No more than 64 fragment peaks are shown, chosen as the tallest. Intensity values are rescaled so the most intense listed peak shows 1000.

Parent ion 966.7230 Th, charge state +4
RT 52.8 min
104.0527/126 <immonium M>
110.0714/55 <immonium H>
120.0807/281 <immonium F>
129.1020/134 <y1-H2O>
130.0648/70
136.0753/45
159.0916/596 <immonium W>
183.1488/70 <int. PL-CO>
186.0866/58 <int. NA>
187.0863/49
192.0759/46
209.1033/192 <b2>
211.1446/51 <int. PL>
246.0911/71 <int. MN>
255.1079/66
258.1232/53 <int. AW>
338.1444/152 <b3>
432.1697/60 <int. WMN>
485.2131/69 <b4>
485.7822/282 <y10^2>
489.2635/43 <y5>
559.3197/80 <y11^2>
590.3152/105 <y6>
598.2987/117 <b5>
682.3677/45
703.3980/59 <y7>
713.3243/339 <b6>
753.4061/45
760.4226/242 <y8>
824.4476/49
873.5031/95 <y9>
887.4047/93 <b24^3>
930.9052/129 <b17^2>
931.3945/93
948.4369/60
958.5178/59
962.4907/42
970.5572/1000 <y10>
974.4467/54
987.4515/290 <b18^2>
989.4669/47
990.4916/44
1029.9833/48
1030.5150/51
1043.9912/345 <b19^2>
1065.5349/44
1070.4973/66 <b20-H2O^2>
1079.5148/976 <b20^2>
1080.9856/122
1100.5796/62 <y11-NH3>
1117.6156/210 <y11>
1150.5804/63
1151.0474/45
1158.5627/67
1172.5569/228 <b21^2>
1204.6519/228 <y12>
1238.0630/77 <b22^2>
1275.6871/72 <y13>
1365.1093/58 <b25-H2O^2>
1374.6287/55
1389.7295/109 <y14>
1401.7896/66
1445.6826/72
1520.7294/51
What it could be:
* AHEFLDPDAEGVTHPDELLAWMNASFPLGLTAEAAK	very strong, 99%
Mods: none
Elemental formula: C174H259N43O55S
Error: +3.0 ppm
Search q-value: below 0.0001
From protein: Protein translocase subunit SecA (secA, B2UPV6)
Protein positions: 833-868
Neutral mass: 3862.863 Da

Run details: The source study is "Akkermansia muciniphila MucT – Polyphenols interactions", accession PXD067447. Origin (species): Akkermansia muciniphila ATCC BAA-835. The proteins had been digested by trypsin. Peptides were fragmented with HCD and the spectra were recorded on Orbitrap Exploris 480.